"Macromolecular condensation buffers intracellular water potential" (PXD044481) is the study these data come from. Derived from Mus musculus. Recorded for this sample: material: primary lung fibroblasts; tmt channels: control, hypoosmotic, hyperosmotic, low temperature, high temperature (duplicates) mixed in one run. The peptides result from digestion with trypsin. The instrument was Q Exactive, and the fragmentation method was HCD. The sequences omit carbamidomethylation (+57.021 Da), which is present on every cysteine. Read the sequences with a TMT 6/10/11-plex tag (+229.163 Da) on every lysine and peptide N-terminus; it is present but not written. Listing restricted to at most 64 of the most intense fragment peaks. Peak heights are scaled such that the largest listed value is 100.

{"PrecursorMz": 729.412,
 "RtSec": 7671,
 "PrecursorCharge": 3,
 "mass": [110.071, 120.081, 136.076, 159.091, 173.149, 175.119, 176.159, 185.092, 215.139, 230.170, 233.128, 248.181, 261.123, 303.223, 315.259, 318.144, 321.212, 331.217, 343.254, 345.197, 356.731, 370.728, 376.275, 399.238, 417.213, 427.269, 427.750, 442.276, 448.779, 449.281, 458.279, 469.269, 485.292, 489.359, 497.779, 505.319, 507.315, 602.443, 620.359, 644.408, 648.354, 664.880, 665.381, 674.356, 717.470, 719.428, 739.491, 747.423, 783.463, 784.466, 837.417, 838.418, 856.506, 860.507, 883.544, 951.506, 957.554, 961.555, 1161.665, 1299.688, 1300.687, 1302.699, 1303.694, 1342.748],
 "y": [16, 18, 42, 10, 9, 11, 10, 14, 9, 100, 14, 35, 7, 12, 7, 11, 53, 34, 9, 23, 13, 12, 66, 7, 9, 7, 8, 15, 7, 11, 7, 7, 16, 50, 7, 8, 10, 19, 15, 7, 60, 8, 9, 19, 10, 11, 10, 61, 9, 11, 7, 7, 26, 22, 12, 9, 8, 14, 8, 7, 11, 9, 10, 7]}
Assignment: TPGYVITPYTM(+15.99)DLLK - 99%
Elemental formula: C96[13C]8H166N18[15N]2O28S
Explained intensity: 50%
Bond coverage: 10 of 14
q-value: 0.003
Protein's organism: Mus musculus
Observed mass: 2185.214 Da
Fragment annotation: 230.170 cleaved tag, 376.275 y1, 747.423 b5, 648.354 b4, 489.359 y2, 136.076 Y immonium, 331.217 b1, 860.507 b6, 602.443 y3, 485.292 b3, 620.359 a4, 961.555 b7, 303.223 a1, 318.144 internal-PGY, 719.428 a5, 717.470 y4, 417.213 internal-PGYV, 1161.665 y8-CH4SO